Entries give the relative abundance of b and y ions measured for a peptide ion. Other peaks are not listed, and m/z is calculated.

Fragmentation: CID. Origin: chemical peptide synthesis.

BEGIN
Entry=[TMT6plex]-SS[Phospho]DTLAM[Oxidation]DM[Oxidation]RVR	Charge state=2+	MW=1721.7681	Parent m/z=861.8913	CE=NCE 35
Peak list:
577.324;30[y4] 599.228;20[b3] 813.359;1000[b5] 1124.555;20[y9] 1146.459;20[b8]
END

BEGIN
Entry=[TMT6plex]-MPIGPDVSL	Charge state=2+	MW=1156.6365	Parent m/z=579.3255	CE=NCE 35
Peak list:
219.134;385[y2] 361.211;564[b1] 530.282;128[y5] 571.348;821[b3] 587.304;410[y6] 628.369;154[b4]
797.440;718[y8] 840.449;308[b6] 939.517;1000[b7] 1026.549;26[b8]
END

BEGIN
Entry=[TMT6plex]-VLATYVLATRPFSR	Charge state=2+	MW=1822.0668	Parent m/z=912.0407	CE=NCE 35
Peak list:
329.239;70[b1] 442.323;100[b2] 474.275;10[y8++] 506.272;120[y4] 513.360;90[b3] 614.407;80[b4]
655.864;20[y11++] 659.408;60[b10++] 662.373;20[y5] 691.383;20[y12++] 707.935;20[b11++] 747.925;30[y13++]
763.421;30[y6] 777.471;120[b5] 781.469;60[b12++] 824.985;130[b13++] 834.458;1000[y7] 876.539;150[b6]
947.542;30[y8] 989.623;90[b7] 1046.611;30[y9] 1060.660;60[b8] 1161.708;30[b9] 1209.674;20[y10]
1310.722;20[y11] 1317.809;130[b10] 1381.759;20[y12] 1494.843;20[y13] 1561.930;10[b12] 1648.962;50[b13]
END

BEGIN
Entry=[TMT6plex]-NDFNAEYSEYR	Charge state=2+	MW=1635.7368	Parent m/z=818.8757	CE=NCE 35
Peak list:
338.182;670[y2] 344.213;150[b1] 459.240;850[b2] 467.225;10[y3] 554.257;60[y4] 606.308;150[b3]
717.320;650[y5] 720.351;220[b4] 791.389;240[b5] 846.363;80[y6] 917.400;120[y7] 920.431;760[b6]
1031.443;160[y8] 1083.495;260[b7] 1170.526;130[b8] 1178.511;1000[y9] 1293.538;150[y10] 1299.569;780[b9]
1462.632;170[b10]
END

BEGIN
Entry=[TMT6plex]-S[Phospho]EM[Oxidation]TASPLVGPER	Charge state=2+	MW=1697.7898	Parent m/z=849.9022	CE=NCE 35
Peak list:
304.162;10[y2] 335.698;20[y6++] 384.224;100[y7++] 397.169;120[b1] 401.214;160[y3] 427.740;240[y8++]
458.236;730[y4] 513.783;20[y10++] 526.211;110[b2] 557.304;320[y5] 587.300;160[y11++] 670.388;60[y6]
673.247;100[b3] 767.441;1000[y7] 774.294;100[b4] 854.473;260[y8] 925.510;360[y9] 932.363;130[b6]
1026.558;320[y10] 1029.416;30[b7] 1142.500;180[b8] 1173.593;250[y11] 1241.569;500[b9] 1298.590;80[b10]
1302.636;220[y12] 1395.643;10[b11] 1524.685;180[b12]
END

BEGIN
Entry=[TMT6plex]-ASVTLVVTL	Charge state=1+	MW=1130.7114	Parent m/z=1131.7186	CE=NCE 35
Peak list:
388.239;30[b2] 487.308;80[b3] 544.370;30[y5] 588.355;150[b4] 701.440;390[b5] 800.508;900[b6]
831.519;380[y8] 899.576;1000[b7] 1000.624;620[b8]
END

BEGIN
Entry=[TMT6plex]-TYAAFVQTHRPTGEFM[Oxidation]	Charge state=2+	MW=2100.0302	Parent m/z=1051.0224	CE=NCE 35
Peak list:
565.318;29[b3] 636.355;29[b4] 697.286;29[y6] 702.883;29[b10++] 783.424;57[b5] 801.933;86[b12++]
804.385;29[y14++] 830.444;29[b13++] 853.387;29[y7] 882.492;57[b6] 885.917;1000[y15++] 894.965;86[b14++]
968.499;314[b15++] 990.446;57[y8] 1010.551;200[b7] 1248.657;29[b9] 1404.759;57[b10]
END

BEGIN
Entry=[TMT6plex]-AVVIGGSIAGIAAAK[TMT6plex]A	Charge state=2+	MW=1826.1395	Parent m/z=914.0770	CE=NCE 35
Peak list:
301.207;200[b1] 400.276;500[b2] 447.313;160[y2] 499.344;710[b3] 518.350;170[y3] 589.387;220[y4]
612.428;500[b4] 660.424;380[y5] 669.450;220[b5] 714.443;10[y14++] 726.471;210[b6] 763.977;20[y15++]
773.508;110[y6] 813.503;330[b7] 830.530;500[y7] 869.553;1000[b15++] 901.567;270[y8] 926.587;150[b8]
997.624;360[b9] 1014.651;180[y9] 1054.646;200[b10] 1101.683;140[y10] 1158.704;250[y11] 1167.730;250[b11]
1215.726;850[y12] 1238.767;170[b12] 1309.804;110[b13] 1328.810;450[y13] 1380.841;80[b14] 1427.878;240[y14]
1526.947;90[y15]
END

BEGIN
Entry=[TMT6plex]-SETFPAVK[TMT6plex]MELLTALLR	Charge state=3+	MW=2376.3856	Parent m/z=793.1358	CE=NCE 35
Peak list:
287.190;11[y5++] 288.203;32[y2] 317.202;126[b1] 400.274;21[y7++] 401.287;53[y3] 446.245;442[b2]
464.795;11[y8++] 472.324;116[y4] 530.315;21[y9++] 547.292;432[b3] 573.372;242[y5] 659.892;937[b8++]
686.456;295[y6] 694.361;1000[b4] 708.944;432[y10++] 725.412;811[b9++] 758.478;295[y11++] 799.540;432[y7]
842.523;968[y13++] 846.476;663[b11++] 862.451;347[b6] 903.018;463[b12++] 916.057;189[y14++] 928.583;358[y8]
953.542;568[b13++] 961.519;211[b7] 966.581;432[y15++] 989.060;495[b14++] 1031.103;526[y16++] 1045.602;516[b15++]
1059.623;547[y9] 1102.144;905[b16++] 1416.881;158[y10] 1515.949;42[y11] 1586.986;32[y12] 1684.039;105[y13]
END

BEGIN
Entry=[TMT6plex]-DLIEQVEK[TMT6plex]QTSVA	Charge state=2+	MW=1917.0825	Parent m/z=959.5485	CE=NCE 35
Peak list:
345.197;217[b1] 458.281;196[b2] 571.365;250[b3] 609.848;22[y9++] 700.408;304[b4] 707.421;304[b8++]
771.451;576[b9++] 821.974;609[b10++] 828.466;326[b5] 862.520;261[y6] 865.490;1000[b11++] 915.025;815[b12++]
927.535;261[b6] 991.562;272[y7] 1056.578;272[b7] 1090.631;163[y8] 1218.689;196[y9] 1347.732;293[y10]
1413.835;65[b8] 1460.816;87[y11] 1541.894;22[b9] 1573.900;141[y12]
END

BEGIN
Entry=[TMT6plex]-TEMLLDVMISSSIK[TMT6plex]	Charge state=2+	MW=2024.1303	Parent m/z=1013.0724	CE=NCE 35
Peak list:
331.218;40[b1] 376.276;230[y1] 460.260;200[b2] 489.360;80[y2] 547.328;10[y8++] 576.392;110[y3]
591.301;290[b3] 663.424;160[y4] 704.385;370[b4] 750.456;400[y5] 817.469;280[b5] 847.967;10[y13++]
863.540;260[y6] 932.496;1000[b6] 994.580;360[y7] 1031.564;370[b7] 1093.649;550[y8] 1162.605;320[b8]
1208.676;340[y9] 1275.689;220[b9] 1321.760;260[y10] 1362.721;80[b10] 1434.844;100[y11] 1449.753;20[b11]
1536.785;10[b12] 1565.884;80[y12] 1649.869;20[b13] 1694.927;40[y13]
END